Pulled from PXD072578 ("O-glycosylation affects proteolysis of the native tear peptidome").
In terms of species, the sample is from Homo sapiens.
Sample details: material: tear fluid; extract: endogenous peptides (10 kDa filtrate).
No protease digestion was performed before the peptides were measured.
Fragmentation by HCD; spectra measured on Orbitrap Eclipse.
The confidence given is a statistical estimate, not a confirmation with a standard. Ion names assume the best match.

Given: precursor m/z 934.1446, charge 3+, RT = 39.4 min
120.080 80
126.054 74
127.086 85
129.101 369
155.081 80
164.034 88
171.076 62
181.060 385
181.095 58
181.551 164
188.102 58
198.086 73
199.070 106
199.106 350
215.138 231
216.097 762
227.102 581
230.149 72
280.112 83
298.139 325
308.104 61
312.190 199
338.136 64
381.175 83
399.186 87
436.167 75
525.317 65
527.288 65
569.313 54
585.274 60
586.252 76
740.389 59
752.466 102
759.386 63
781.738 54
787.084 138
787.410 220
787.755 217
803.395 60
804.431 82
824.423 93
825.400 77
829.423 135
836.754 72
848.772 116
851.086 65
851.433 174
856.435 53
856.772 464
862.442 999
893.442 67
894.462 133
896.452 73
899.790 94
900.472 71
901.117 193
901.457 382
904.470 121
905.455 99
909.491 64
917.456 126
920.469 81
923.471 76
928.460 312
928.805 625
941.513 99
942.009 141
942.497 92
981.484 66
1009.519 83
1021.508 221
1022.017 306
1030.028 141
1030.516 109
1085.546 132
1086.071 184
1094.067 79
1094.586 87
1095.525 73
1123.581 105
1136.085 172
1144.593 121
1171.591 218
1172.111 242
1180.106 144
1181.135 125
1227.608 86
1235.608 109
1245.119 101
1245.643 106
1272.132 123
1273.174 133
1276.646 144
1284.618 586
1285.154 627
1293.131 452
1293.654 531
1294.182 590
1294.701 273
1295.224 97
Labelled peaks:
y(2): 215.14
y(3): 312.19
y(5): 525.32
y(7): 752.47
y(16)++: 1030.03
y(17)++: 1094.07
y(18)++: 1144.59
y(19)++: 1180.11
y(21)+++: 862.44
b(2): 216.10
b(20)++: 1245.12
b(21)++: 1293.65
y(15)-NH3++: 941.51
y(16)-NH3++: 1021.51
y(18)-NH3++: 1136.09
y(19)-NH3++: 1171.59
b(2)-H2O: 198.09
b(2)-NH3: 199.07
b(21)-NH3++: 1285.15
a(2): 188.10
precursor-NH3+++: 928.46
PEA internal: 298.14
PEAT internal: 399.19
imm(F): 120.08
y(15)-NH3++ M+1: 942.01
y(16)-NH3++ M+1: 1022.02
Proposed sequence: SQPEATKC[Carbamidomethyl]FQWQRNMRKVRGPPV
Match confidence: fairly high
Lower-ranked matches: n/a
Modified residues: carbamidomethylation on C8; Monoisotopic mass: 2799.4173 Da; Precursor error: -1.9 ppm; Intensity explained: 36%; Bonds covered: 9 of 22; Source protein: Lactotransferrin (LTF, P02788); Residues: 31-53; Species: Homo sapiens; Residues the ladder does not order: S1-Q2, P3-E4, C8-R16, K17-V18, R19-G20, P22-V23